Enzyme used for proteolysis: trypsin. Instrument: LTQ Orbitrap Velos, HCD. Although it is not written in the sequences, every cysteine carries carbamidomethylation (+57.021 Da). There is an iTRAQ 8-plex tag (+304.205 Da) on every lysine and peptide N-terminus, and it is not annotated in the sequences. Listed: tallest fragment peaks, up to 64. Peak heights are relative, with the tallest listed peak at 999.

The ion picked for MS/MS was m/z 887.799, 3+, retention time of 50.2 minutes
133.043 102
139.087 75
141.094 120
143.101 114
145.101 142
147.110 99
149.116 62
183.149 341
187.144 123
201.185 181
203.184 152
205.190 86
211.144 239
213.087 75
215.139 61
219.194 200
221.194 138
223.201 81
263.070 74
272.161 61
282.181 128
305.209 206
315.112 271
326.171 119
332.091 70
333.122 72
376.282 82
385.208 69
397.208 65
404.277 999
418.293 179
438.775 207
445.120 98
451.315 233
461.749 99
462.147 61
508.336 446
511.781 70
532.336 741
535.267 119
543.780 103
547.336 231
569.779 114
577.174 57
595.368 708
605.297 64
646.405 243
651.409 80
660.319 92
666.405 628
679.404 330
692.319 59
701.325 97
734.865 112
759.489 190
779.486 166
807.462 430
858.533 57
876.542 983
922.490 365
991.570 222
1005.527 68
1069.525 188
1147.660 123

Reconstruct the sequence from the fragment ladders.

The neutral mass calculated from the precursor m/z 887.799 and charge 3+ is 2660.375 Da.

y series from the C-terminal end, starting value H2O + H+ (19.018):
y1 451.315: +432.297 = K(+304.21)
y2 508.336: +57.021 = G
y3 595.368: +87.032 = S
y4 666.405: +71.037 = A
y5 779.486: +113.081 = L/I
y6 876.542: +97.056 = P
y7 991.570: +115.028 = D
y? 1147.660: +156.090 = possibly R, or G + V
From the final y ion to the full peptide (MH+): 1513.72 = a gap, left open

Stepping through the b ions from the N-terminus, beginning from a proton (1.007):
b1 404.277: +403.270 = V with the terminal +304.21
b2 532.336: +128.059 = Q
b3 679.404: +147.068 = F
b4 807.462: +128.058 = Q
b5 922.490: +115.028 = D
b6 1069.525: +147.035 = M(+15.99)

The complement of y 1147.660 lies 445.20 from b 1069.525: a gap, left open

Partial sequence: VQFQDM[+15.9949]<gap 445.20><gap 156.090>DPLASGK. L = Leu or Ile.

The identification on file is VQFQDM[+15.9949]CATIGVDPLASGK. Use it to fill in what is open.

445.20 = C[+57.0215]ATI (calculated 445.200)
156.090 = GV (calculated 156.090)
The whole peptide comes to 2660.376 Da, against 2660.375 measured.

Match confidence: high, 99%
Ion assignments:
y1	451.315
y2	508.336
y3	595.368
y4	666.405
y5	779.486
y6	876.542
y6 2+	438.775
y7	991.570
y9	1147.660
b1	404.277
b2	532.336
b3	679.404
b4	807.462
b5	922.490
b6	1069.525
y6-H2O	858.533
b6-CH4SO	1005.527
a1	376.282
a3	651.409
internal-PL-CO	183.149
internal-TI-CO	187.144
internal-PL	211.144
internal-DP	213.087
internal-TI	215.139
internal-DM[+15.9949]	263.070
internal-TIG	272.161
internal-PLA	282.181
internal-CAT-H2O	315.112
internal-DPL	326.171
internal-CAT	333.122
internal-IGVD	385.208
internal-DPLA	397.208
imm C(cam)	133.043
tag ion	305.209